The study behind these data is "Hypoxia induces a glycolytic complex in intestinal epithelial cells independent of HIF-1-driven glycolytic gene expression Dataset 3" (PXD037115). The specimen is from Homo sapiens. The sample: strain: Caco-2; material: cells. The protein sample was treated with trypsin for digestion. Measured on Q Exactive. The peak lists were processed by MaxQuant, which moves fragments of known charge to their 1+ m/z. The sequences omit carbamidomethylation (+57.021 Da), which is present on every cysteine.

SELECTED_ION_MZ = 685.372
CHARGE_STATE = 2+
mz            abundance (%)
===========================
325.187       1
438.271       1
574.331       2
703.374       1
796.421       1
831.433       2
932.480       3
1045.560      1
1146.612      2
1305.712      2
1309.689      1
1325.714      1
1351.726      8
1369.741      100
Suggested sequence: no reliable match